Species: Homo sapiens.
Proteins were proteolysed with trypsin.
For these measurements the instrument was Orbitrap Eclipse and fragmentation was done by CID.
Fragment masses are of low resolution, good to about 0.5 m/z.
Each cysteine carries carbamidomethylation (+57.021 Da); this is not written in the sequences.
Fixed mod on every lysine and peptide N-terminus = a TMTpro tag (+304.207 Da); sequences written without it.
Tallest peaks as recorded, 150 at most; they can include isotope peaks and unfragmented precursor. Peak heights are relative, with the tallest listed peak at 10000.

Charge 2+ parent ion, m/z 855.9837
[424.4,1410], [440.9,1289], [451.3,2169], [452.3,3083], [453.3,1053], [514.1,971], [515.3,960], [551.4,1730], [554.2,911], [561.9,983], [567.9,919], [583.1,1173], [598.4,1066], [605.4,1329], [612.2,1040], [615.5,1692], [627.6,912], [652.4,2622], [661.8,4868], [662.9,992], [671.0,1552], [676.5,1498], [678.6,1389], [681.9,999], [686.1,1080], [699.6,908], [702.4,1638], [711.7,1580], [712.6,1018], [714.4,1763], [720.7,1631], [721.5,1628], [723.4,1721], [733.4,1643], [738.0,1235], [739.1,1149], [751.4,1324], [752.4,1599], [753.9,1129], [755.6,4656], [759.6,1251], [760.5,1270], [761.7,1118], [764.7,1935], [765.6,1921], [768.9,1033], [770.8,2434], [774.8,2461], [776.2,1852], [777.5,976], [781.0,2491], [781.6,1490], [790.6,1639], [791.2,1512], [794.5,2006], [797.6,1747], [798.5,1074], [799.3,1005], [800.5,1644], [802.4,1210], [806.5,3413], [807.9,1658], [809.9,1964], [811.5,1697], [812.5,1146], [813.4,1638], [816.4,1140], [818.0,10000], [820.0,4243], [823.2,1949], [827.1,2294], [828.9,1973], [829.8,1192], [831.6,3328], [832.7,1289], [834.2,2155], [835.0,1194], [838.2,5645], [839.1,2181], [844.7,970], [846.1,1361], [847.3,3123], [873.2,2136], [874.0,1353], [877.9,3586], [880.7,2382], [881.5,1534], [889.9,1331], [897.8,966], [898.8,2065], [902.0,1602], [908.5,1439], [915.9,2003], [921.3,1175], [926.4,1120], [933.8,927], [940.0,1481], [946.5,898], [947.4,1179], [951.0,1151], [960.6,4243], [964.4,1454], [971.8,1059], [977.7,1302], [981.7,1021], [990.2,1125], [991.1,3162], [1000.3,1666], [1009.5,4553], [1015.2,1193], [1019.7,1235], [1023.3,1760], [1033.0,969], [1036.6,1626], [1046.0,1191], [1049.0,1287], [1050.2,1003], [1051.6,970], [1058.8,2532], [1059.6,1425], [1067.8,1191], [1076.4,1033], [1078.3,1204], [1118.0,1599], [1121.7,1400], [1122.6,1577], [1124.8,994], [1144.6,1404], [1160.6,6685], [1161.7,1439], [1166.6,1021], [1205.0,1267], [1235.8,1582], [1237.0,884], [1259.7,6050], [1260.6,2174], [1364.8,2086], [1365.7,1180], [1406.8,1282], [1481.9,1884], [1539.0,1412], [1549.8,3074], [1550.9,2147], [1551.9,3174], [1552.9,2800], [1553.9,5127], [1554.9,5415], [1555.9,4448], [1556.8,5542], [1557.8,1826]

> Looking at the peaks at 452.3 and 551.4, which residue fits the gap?
For a gap of 99.1, the match is valine (V), with residue mass 99.1.

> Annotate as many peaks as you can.
y6 = 702.4; y7 +E = 831.6; y8 +E = 960.6; y9 +V = 1059.6; y10 +T = 1160.6; y11 +V = 1259.7; b1 +F = 452.3; b2 +V = 551.4; b3 +T = 652.4; b6 +VEE = 1009.5; b7 +L = 1122.6; b8 +L = 1235.8; b9 +E = 1364.8; b4-H2O = 733.4; a1 = 424.4; a4 = 723.4; prec-H2O(2+) = 847.3; b1 13C = 453.3; y7 13C = 832.7; y10 13C = 1161.7; y11 13C = 1260.6; b9 13C = 1365.7

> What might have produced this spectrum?
1) FVTVEELLETAR, probability 99%

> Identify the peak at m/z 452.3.
The peak at m/z 452.3 belongs to b1, i.e. the first residue (F), charge 1+.

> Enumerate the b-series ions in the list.
b1, b2, b3, b6, b7, b8 and b9.

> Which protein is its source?
T-complex protein 11-like protein 1 (TCP11L1, Q9NUJ3), residues 60 to 71.

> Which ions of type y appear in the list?
y6, y7, y8, y9, y10 and y11.